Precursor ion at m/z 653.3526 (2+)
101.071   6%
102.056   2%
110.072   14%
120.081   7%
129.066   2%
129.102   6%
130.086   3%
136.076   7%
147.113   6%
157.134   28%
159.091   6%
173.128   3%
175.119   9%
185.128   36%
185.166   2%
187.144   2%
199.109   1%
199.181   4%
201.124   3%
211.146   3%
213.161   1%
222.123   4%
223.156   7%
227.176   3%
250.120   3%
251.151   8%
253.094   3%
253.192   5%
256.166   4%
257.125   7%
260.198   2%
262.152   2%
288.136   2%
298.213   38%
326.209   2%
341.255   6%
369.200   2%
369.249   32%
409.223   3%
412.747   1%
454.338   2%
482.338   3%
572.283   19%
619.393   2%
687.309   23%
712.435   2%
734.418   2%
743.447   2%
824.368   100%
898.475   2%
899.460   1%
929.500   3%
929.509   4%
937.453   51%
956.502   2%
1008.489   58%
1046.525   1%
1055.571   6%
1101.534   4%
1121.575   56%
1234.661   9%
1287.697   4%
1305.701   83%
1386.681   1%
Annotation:
H immonium 110.072
F immonium 120.081
Y immonium 136.076
a2 157.134
y1 175.119
b2 185.128
int. LL-CO 199.181
int. IH-CO 223.156
int. LL 227.176
int. IH 251.151
int. HD 253.094
y2 262.152
b3 298.213
a4 341.255
b4 369.249
y3 409.223
a5 454.338
b5 482.338
y4 572.283
b6 619.393
y5 687.309
b7 734.418
y6 824.368
y7 937.453
y8 1008.489
y9 1121.575
y10 1234.661
precursor 1305.701
Shortlist: {"ALLAIHDYFSR": "99%"}
Modified residues: none
Formula: C61H92N16O16
Calculated monoisotopic mass: 1304.6877 Da
Mass error: +2.2 ppm
Intensity explained: 85%
Bond coverage: 10 of 10
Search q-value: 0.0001
Measured neutral mass: 1304.691 Da

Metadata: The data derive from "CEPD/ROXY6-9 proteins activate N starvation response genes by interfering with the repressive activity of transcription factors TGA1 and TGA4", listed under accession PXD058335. The sample was sourced from Arabidopsis thaliana. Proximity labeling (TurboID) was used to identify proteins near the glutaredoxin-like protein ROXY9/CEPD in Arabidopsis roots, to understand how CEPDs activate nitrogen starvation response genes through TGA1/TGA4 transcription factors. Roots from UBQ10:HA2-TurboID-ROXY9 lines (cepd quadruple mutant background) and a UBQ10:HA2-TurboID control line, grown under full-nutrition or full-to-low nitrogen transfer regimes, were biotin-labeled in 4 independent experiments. Recorded for this sample: strain: Col-0; material: root; treatment: biotin 150 µM, 1 h; extract: streptavidin pull-down of biotinylated proteins. Protease used: trypsin. Note that the instrument was Q Exactive HF. Note that fragments of known charge are reported as if singly charged.